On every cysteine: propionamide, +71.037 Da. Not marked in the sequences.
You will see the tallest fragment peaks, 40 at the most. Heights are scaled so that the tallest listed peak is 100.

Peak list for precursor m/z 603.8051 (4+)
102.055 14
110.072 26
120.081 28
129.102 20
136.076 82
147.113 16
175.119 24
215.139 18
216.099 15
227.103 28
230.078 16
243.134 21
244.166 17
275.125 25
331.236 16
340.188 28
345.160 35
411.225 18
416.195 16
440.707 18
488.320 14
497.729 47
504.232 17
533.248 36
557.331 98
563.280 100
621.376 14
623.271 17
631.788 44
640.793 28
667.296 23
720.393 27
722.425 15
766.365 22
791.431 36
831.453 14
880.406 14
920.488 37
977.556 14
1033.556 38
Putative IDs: {"HHQTYVNNANTVLEAYPELAK": 0.75, "HHQTYVNNANTVLESFPELAK": 0.25}
More than one peptide fits the precursor and some of the fragments.
Precursor neutral mass: 2411.191 Da
Identified fragments (best match):
102.055 14 imm E
110.072 26 imm H
120.081 28 none
129.102 20 y1-H2O
136.076 82 imm Y
147.113 16 y1
175.119 24 none
215.139 18 LE-CO internal
216.099 15 NT internal
227.103 28 PE internal
230.078 16 none
243.134 21 LE internal
244.166 17 none
275.125 25 b2
331.236 16 y3
340.188 28 PEL internal
345.160 35 none
411.225 18 PELA internal
416.195 16 none
440.707 18 b7²⁺
488.320 14 none
497.729 47 b8²⁺
504.232 17 b4
533.248 36 b9²⁺
557.331 98 y5
563.280 100 none
621.376 14 none
623.271 17 none
631.788 44 b11-H2O²⁺
640.793 28 b11²⁺
667.296 23 b5
720.393 27 y6
722.425 15 none
766.365 22 b6
791.431 36 y7
831.453 14 none
880.406 14 b7
920.488 37 none
977.556 14 none
1033.556 38 y9

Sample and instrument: Cleavage enzyme: trypsin. Instrument: Q Exactive.